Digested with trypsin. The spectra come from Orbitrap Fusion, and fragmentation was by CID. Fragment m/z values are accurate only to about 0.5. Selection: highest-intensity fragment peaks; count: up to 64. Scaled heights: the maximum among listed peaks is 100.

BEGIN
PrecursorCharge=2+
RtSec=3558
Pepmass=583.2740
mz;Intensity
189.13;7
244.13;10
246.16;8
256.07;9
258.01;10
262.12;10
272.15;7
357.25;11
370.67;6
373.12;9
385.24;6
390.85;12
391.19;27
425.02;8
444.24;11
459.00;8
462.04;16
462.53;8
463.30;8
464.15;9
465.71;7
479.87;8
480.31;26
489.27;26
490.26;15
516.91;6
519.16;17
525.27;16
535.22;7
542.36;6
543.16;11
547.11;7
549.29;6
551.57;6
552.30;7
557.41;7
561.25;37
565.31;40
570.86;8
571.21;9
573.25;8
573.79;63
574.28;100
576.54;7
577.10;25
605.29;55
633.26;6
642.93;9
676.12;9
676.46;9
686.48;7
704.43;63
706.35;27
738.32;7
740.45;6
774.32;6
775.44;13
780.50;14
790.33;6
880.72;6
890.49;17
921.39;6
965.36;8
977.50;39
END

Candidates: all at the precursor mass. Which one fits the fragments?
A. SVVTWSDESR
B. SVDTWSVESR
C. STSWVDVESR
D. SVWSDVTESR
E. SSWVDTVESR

The answer is C, STSWVDVESR.

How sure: almost certain
Fragment ions:
- 574.28: p-H2O++
- 704.43: y6
- 605.29: y5
- 977.50: y8
- 561.25: b5
- 391.19: y3
- 489.27: y8++
- 890.49: y7
- 490.26: y4
- 775.44: b7
- 444.24: b4-H2O
- 543.16: b5-H2O
- 258.01: b3-H2O
- 262.12: y2
- 244.13: y2-H2O
- 373.12: y3-H2O
- 189.13: b2
- 686.48: y6-H2O